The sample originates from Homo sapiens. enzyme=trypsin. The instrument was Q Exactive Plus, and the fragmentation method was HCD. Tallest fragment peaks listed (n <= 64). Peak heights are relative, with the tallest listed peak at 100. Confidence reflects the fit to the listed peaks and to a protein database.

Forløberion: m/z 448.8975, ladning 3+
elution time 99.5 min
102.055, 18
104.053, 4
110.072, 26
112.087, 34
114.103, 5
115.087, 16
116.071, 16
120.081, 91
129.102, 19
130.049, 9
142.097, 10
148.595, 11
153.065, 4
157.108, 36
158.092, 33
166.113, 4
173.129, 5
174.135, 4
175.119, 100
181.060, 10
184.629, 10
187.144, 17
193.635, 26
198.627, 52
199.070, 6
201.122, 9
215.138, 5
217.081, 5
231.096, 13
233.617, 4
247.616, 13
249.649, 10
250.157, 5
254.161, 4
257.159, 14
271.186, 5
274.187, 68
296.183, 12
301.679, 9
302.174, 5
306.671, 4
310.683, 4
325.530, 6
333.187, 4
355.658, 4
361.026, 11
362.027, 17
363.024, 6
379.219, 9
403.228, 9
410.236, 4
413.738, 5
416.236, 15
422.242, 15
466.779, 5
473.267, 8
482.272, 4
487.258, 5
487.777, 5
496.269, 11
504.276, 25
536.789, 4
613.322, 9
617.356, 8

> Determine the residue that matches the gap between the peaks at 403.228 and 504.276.
Gap 101.048: threonine (T), residue mass 101.048.

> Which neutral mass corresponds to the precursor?
1343.671 Da, obtained as 3 × (m/z − 1.00728).

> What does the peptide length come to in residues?
The peptide has 10 residues.

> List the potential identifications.
RRT(ph)FSLTEVR, very likely, 90% / RRTFS(ph)LTEVR, long shot, 10%

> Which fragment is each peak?
175.12: y1 +R | 274.19: y2 +V | 403.23: y3 +E | 504.28: y4 +T | 617.36: y5 +L | 157.11: b2(2+) +RR | 247.62: b3(2+) +T(ph) | 158.09: y1-NH3 | 257.16: y2-NH3 | 296.18: b2-NH3 | 148.60: b2-NH3(2+) | 198.63: b3-H3PO4(2+) | 355.66: b5-H2O(2+) | 416.24: precursor-H3PO4(3+) | 173.13: int. SL-CO | 187.14: int. LT-CO | 201.12: int. SL | 215.14: int. LT | 231.10: int. TE | 102.06: immonium E | 112.09: immonium R-NH3 | 120.08: immonium F

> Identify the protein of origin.
Chromosome-associated kinesin KIF4A (KIF4A, O95239), residues 797 to 806.

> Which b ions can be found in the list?
b2 and b3.

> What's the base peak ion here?
Peak m/z 175.119 -> y1: the last residue (R), charge 1+.